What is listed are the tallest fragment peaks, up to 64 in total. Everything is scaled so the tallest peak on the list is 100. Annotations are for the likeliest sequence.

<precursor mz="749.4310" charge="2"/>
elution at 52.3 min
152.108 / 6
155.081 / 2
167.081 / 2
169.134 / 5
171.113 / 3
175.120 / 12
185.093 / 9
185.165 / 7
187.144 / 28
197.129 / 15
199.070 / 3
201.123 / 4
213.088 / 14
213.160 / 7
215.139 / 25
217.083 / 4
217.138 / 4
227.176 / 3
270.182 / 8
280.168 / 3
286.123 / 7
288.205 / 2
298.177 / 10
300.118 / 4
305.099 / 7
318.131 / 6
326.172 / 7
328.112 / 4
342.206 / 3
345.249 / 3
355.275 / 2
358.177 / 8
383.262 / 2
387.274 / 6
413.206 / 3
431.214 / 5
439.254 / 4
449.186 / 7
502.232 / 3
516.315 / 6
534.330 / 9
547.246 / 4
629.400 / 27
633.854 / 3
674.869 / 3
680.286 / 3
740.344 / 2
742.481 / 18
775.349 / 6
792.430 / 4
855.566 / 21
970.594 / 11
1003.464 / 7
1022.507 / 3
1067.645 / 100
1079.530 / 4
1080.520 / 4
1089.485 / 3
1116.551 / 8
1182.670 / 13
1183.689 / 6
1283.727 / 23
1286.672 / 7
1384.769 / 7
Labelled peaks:
y1 +R 175.120
y2 +L 288.205
y3 +V 387.274
y4 +E 516.315
y5 +L 629.400
y6 +I 742.481
y7 +L 855.566
y8 +D 970.594
y9 +P 1067.645
y9²⁺ 534.330
y10 +D 1182.670
y11 +T 1283.727
y12 +T 1384.769
b2 +LT 215.139
b4 +TD 431.214
y11-NH3²⁺ 633.854
b2-H2O 197.129
b3-H2O 298.177
b4-H2O 413.206
a2 187.144
internal DP-CO 185.093
internal VL-CO 185.165
internal TD-H2O 199.070
internal DP 213.088
internal VL 213.160
internal TD 217.083
internal LI 227.176
internal TTD-H2O 300.118
internal TTD 318.131
internal PDL 326.172
internal DPD 328.112
internal PDLI 439.254
Leading candidate: LTTDPDLILEVLR
Match probability: 0.99
Other candidates: n/a
Modifications: none
Calculated mass: 1496.8450 Da
Bond coverage: 12 of 12
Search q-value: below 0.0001
Order taken from the database: none

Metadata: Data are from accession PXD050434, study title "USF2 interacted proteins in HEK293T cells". Organism of origin: Homo sapiens. Protein digestion was performed with trypsin. MS2 spectra: HCD, acquired on Orbitrap Exploris 240.